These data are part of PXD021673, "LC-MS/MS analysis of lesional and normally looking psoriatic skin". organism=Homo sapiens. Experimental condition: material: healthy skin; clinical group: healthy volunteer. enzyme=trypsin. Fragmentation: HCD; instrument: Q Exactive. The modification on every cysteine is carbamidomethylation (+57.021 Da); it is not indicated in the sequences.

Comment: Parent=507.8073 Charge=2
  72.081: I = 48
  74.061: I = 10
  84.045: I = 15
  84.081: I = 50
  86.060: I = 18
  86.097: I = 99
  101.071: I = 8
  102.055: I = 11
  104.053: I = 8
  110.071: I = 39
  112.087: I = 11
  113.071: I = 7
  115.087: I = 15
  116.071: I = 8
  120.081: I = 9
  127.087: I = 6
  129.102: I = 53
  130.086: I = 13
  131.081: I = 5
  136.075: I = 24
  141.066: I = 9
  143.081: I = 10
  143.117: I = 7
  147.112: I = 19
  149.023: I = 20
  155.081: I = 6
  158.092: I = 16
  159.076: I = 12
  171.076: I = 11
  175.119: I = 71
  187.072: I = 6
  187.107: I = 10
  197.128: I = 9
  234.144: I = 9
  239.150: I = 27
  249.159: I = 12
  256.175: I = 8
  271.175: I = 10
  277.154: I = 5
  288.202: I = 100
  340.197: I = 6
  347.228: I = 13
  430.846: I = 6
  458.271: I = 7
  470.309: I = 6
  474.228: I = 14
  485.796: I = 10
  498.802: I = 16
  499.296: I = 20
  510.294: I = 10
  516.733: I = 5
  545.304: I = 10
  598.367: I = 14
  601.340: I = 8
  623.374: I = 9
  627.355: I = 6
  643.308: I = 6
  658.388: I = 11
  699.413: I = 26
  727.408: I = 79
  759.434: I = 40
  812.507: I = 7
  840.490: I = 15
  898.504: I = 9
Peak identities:
E-H2O immonium: 84.045
L/I immonium: 86.097
Q immonium: 101.071
E immonium: 102.055
R-NH3 immonium: 112.087
y(1)-NH3+: 158.092
y(1)+: 175.119
y(2)-NH3+: 271.175
y(2)+: 288.202
b(3)-NH3+: 340.197
b(4)+: 470.309
parent-H2O++: 498.802
parent-NH3++: 499.296
y(4)+: 545.304
b(5)+: 598.367
y(5)+: 658.388
a(6)+: 699.413
b(6)+: 727.408
b(7)+: 840.490
Interpretation: LSRLQELR
Est. probability: 99%
Mods: none; Chemical formula: C43H79N15O13; Theoretical neutral mass: 1013.5982 Da; Backbone bonds with an ion: 5 of 7; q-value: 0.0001; Protein match: snRNA-activating protein complex subunit 5 (SNAPC5, O75971); Residues: 2-9